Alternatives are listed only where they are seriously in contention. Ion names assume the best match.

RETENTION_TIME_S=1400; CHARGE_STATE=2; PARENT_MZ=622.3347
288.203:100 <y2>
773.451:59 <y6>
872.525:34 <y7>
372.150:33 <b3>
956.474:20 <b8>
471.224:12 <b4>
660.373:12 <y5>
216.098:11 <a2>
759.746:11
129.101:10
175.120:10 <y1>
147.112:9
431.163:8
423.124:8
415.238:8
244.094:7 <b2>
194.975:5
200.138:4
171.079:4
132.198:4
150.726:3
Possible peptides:
- NEQVIEKDIR (prob. 99%)
Modified residues: none
Chemical formula: C52H90N16O19
Calculated monoisotopic mass: 1242.6568 Da
Precursor mass error: -1.6 ppm
Backbone bonds with an ion: 6 of 9
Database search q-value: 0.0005
Protein: Rhoptry protein (PF3D7_1229300, Q8I5C6)
Position in protein: 129-138
Order not shown by the fragments: N1-E2, E6-D8

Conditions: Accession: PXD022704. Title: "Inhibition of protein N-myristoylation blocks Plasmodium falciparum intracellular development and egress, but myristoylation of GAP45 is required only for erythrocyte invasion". This sample is of Plasmodium falciparum 3D7 origin. The sample: strain: 3D7; material: schizont-stage parasites (saponin-lysed infected erythrocytes); treatment: vehicle (DMSO); time: 11 hours labelling, 34 to 45 hours post-invasion; medium: RPMI 1640 with Albumax II; extract: YnMyr-labelled proteins, neutravidin enriched. Peptides were generated by digestion with trypsin. The instrument was Q Exactive.